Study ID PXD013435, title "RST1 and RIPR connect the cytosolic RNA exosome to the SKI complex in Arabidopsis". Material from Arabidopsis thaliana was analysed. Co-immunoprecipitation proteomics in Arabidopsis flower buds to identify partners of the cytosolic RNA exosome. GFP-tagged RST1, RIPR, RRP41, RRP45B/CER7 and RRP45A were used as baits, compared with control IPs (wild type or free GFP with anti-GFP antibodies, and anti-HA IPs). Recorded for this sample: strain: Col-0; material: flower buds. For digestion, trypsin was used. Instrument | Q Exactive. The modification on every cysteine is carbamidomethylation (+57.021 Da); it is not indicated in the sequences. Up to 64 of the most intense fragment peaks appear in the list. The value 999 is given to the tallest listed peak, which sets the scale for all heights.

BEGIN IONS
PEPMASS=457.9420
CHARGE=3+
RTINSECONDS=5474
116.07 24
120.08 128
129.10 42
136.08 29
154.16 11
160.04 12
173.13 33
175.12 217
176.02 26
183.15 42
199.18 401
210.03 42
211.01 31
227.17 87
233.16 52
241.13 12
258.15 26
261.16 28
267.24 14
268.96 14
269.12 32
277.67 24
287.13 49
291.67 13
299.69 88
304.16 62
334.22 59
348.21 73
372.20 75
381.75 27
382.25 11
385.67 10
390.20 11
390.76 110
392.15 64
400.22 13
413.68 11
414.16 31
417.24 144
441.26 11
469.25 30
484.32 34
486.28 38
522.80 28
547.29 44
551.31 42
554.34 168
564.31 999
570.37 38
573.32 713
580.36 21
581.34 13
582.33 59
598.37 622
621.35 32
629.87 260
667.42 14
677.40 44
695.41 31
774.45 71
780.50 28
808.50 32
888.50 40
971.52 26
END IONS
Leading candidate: LITRNPIFLER
Estimated probability: 0.99
Next best: nothing close
PTMs: none
Elemental formula: C63H106N18O16
Calculated monoisotopic mass: 1370.8034 Da
Precursor mass error: +0.5 ppm
Cleavages seen: 10 of 10
Observed mass: 1370.804 Da
Fragment ions:
y1: 175.12
y2: 304.16
y3: 417.24
y4: 564.31
y5: 677.40
y6: 774.45
y7: 888.50
y8 2+: 522.80
y9 2+: 573.32
y10 2+: 629.87
b2: 227.17
b4: 484.32
b5: 598.37
b5 2+: 299.69
b6: 695.41
b6 2+: 348.21
b7: 808.50
y2-NH3: 287.13
y3-NH3: 400.22
y4-NH3: 547.29
b5-H2O: 580.36
b5-NH3: 581.34
a2: 199.18
a5: 570.37
a6: 667.42
a7: 780.50
internal IF-CO: 233.16
internal TR: 258.15
internal IF: 261.16
internal TRN: 372.20
internal FLE: 390.20
internal TRNP: 469.25
F immonium: 120.08